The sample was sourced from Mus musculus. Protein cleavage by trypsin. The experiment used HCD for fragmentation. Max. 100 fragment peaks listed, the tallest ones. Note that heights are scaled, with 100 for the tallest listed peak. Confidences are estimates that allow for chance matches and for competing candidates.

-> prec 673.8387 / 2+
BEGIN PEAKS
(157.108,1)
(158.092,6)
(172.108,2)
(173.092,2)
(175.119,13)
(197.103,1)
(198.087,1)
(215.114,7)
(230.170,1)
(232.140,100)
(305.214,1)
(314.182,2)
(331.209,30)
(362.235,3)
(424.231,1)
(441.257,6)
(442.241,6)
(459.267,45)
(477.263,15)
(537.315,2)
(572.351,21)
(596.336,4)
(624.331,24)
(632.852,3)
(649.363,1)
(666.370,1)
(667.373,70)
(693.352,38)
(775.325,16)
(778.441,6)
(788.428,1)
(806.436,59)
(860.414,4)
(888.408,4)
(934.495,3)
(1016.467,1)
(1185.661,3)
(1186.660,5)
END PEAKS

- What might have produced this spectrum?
  #1 [TMTpro]-GDFC[Trioxidation]IQVGR: 0.90

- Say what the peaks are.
  157.108 -> y1-18 | 158.092 -> y1-17 | 175.119 -> y1 | 215.114 -> y2-17 | 232.140 -> y2 | 305.214 -> whole tag | 314.182 -> y3-17 | 331.209 -> y3 | 362.235 -> b1 | 441.257 -> y4-18 | 442.241 -> y4-17 | 459.267 -> y4 | 477.263 -> b2 | 572.351 -> y5 | 596.336 -> a3 | 624.331 -> b3 | 775.325 -> b4 | 860.414 -> a5 | 888.408 -> b5 | 1016.467 -> b6

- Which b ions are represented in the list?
  b1, b2, b3, b4, b5 and b6.